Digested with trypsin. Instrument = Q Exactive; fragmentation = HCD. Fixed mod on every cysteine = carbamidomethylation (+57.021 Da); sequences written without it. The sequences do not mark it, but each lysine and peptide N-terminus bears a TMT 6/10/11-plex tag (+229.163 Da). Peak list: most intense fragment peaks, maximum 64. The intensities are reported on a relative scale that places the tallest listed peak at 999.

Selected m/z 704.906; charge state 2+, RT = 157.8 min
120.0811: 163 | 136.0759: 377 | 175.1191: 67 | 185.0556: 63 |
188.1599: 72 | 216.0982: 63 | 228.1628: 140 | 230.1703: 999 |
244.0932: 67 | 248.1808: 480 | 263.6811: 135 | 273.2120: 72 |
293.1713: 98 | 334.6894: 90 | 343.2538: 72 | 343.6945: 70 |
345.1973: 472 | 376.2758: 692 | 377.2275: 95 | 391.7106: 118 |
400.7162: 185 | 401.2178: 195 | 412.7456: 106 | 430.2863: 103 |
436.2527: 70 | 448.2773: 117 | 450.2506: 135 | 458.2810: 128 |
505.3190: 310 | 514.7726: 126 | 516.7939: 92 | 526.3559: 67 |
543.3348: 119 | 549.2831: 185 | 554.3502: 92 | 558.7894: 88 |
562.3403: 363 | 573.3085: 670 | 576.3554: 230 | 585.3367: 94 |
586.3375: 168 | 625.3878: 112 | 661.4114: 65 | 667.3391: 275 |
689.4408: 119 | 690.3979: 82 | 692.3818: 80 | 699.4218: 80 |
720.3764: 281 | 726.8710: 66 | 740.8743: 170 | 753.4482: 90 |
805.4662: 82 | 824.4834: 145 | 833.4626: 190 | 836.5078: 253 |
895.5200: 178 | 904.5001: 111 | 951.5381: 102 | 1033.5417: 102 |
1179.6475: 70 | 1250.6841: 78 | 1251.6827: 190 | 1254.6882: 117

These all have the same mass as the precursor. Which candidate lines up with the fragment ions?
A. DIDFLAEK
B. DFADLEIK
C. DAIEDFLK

A

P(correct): 99%
Assignments:
mz,ion
120.0811,Imm-F
230.1703,whole tag
345.1973,b1
376.2758,y1
430.2863,a2
458.2810,b2
505.3190,y2
573.3085,b3
576.3554,y3
689.4408,y4
692.3818,a4
720.3764,b4
805.4662,a5
833.4626,b5
836.5078,y5
904.5001,b6
951.5381,y6
1033.5417,b7